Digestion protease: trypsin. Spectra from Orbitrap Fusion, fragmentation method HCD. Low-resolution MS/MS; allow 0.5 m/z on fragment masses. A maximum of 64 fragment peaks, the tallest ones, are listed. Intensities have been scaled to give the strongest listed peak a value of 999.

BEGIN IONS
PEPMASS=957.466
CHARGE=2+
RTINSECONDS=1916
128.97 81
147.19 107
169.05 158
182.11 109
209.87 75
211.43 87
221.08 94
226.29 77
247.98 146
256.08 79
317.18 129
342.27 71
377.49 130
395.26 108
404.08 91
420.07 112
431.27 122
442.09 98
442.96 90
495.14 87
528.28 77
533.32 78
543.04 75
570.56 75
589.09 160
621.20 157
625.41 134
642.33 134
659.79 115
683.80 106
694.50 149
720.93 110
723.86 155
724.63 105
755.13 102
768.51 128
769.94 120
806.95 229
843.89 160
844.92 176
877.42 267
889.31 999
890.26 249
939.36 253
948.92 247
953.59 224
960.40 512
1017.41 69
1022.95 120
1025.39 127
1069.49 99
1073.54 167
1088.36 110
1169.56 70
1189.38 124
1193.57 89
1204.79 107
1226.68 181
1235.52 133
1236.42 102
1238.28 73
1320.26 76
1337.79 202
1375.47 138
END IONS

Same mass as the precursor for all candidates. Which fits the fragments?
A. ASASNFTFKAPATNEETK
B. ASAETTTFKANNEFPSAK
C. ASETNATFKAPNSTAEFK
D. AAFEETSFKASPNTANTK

Selected: A, ASASNFTFKAPATNEETK.

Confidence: firm, 99%
Ions assigned:
147.19: y1
247.98: y2
889.31: y8
960.40: y9
1088.36: y10
1235.52: y11
317.18: b4
431.27: b5
1025.39: b10
1193.57: b12
128.97: y1-H2O
890.26: y8 isotope
1236.42: y11 isotope